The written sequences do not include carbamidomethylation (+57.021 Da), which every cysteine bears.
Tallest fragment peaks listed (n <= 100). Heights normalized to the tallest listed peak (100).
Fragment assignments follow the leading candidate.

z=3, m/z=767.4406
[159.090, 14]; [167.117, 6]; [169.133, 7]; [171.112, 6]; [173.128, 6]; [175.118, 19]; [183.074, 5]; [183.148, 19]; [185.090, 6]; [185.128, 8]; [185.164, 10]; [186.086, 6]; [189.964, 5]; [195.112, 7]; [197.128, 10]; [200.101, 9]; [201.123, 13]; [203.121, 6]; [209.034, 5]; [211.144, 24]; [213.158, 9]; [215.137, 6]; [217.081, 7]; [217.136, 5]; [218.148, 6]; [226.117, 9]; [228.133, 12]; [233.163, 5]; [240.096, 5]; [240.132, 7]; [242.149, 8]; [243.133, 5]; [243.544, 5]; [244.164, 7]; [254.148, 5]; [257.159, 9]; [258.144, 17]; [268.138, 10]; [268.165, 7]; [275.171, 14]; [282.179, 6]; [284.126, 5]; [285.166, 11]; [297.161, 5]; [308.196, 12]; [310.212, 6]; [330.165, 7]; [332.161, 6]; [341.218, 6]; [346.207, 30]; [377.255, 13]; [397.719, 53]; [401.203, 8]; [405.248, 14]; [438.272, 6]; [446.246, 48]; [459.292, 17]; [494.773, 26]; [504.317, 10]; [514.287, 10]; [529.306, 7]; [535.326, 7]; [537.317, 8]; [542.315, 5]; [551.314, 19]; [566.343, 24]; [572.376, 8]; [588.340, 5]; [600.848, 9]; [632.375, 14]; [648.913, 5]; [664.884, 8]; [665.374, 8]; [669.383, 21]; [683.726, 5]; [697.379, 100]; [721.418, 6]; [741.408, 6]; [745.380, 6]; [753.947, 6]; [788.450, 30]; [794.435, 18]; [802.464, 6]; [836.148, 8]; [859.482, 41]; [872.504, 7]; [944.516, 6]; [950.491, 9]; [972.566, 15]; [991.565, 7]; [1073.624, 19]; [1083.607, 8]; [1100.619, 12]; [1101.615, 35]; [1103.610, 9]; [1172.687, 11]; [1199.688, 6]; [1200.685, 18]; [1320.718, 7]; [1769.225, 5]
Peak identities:
275.171	y2
346.207	y3
459.292	y4
572.376	y5
788.450	y7
859.482	y8
972.566	y9
1100.619	y10
1199.688	y11
753.947	y14++
802.464	y15++
285.166	b2
566.343	b5
697.379	b6
794.435	b7
397.719	b7++
446.246	b8++
494.773	b9++
1101.615	b10
551.314	b10++
1200.685	b11
600.848	b11++
664.884	b12++
721.418	b13++
257.159	y2-H2O
258.144	y2-NH3
268.138	b2-NH3
1083.607	b10-H2O
542.315	b10-H2O++
669.383	a6
1073.624	a10
1172.687	a11
167.117	internal PP-CO
183.148	internal PL-CO
185.128	internal LA
185.164	internal IV-CO
195.112	internal PP
200.101	internal AQ
211.144	internal PL
213.158	internal IV
215.137	internal EL-CO
217.081	internal SE
228.133	internal VQ
242.149	internal QL
243.133	internal EL
282.179	internal PLA
308.196	internal PPI
310.212	internal PIV
330.165	internal SEL
341.218	internal IVQ
401.203	internal LASE
405.248	internal PPPI
438.272	internal PIVQ
504.317	internal PPPIV
535.326	internal PPIVQ
632.375	internal PPPIVQ
Candidate: QRPLAMPPPIVQLASELLAQK, high
Modified residues: none
Elemental formula: C104H178N28O28S
Precursor mass error: -3.8 ppm
From protein: Uncharacterized protein (NITMOv2_3974, A0A0K2GHC0)
Position in protein: 53-73
Taxon: Nitrospira moscoviensis
Neutral mass: 2299.300 Da

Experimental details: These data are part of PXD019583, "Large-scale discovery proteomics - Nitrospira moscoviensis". The origin of the sample is Nitrospira moscoviensis. Recorded for this sample: run type: fraction series; strain: M-1; genome: NZ_CP011801.1; material: cells; medium: NOB mineral salts medium with nitrite; setting: membrane bioreactor, steady state; extract: soluble protein fraction, high pH reversed-phase fractionated; fraction: high pH fraction 8. Digestion of the proteins employed trypsin. The mass spectrometer used for acquisition was Q Exactive.